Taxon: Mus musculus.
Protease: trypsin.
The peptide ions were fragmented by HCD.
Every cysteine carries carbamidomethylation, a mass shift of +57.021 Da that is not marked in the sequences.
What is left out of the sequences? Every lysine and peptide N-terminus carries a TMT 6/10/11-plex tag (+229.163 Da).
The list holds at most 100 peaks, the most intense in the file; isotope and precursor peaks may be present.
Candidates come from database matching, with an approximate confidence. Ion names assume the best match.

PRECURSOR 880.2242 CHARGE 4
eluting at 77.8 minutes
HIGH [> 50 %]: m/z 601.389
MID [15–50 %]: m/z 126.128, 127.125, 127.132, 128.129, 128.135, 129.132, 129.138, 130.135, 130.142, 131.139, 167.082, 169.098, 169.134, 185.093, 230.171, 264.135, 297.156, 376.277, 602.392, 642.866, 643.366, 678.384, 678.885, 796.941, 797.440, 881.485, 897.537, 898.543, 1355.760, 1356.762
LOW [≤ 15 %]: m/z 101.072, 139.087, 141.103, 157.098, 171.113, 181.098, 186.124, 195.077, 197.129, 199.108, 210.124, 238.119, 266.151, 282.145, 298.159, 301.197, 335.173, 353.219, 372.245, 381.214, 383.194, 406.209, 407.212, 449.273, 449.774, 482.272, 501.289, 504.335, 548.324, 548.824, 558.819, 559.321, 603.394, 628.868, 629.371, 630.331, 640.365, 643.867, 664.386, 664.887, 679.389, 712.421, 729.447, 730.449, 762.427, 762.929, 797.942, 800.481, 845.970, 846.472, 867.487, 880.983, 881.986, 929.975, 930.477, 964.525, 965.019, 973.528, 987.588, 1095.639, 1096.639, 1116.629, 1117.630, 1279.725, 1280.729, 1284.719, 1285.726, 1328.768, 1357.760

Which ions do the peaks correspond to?
376.277	y(1)
504.335	y(2)
601.389	y(3)
301.197	y(3)(2+)
729.447	y(4)
800.481	y(5)
897.537	y(6)
449.273	y(6)(2+)
1095.639	y(8)
548.324	y(8)(2+)
1279.725	y(10)
640.365	y(10)(2+)
372.245	b(2)
501.289	b(3)
630.331	b(4)
987.588	b(5)
1116.629	b(6)
558.819	b(6)(2+)
1284.719	b(8)
642.866	b(8)(2+)
1355.760	b(9)
678.384	b(9)(2+)
762.427	b(11)(2+)
929.975	b(14)(2+)
712.421	y(4)-NH3
796.941	b(12)-H3PO4(2+)
141.103	internal-PA-CO
157.098	internal-PS-CO
167.082	internal-PS-H2O
169.098	internal-PA
169.134	internal-PV-CO
171.113	internal-PT-CO
181.098	internal-PT-H2O
185.093	internal-PS
197.129	internal-PV
199.108	internal-PT
264.135	internal-PSP-H2O
266.151	internal-PAP
282.145	internal-PSP
297.156	internal-PAQ
381.214	internal-PSPV
383.194	internal-PSPT
101.072	immonium Q
230.171	intact tag
126.128	reporter ion
127.125	reporter ion
127.132	reporter ion
128.129	reporter ion
128.135	reporter ion
129.132	reporter ion
129.138	reporter ion
130.135	reporter ion
130.142	reporter ion
131.139	reporter ion
298.159	internal-PAQ M+1
449.774	y(6)(2+) M+1
548.824	y(8)(2+) M+1
559.321	b(6)(2+) M+1
602.392	y(3) M+1
603.394	y(3) M+2
643.366	b(8)(2+) M+1
643.867	b(8)(2+) M+2
678.885	b(9)(2+) M+1
679.389	b(9)(2+) M+2
730.449	y(4) M+1
762.929	b(11)(2+) M+1
797.440	b(12)-H3PO4(2+) M+1
797.942	b(12)-H3PO4(2+) M+2
898.543	y(6) M+1
930.477	b(14)(2+) M+1
1096.639	y(8) M+1
1117.630	b(6) M+1
1280.729	y(10) M+1
1285.726	b(8) M+1
1356.762	b(9) M+1
1357.760	b(9) M+2

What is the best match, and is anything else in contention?
AAEEKEPAAPAS[Phospho]PAPSPVPSPTPAQPQK - 0.98

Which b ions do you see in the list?
b2, b3, b4, b5, b6, b8, b9, b11 and b14.

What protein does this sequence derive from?
MAP7 domain-containing protein 1 (Map7d1, A2AJI0), residues 533 to 560.

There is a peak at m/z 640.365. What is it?
m/z 640.365 is assigned as y(10)(2+), that is, the last 10 residues (PSPTPAQPQK), charge 2+.

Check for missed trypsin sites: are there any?
Missed cleavages: 1; C-terminal to K5.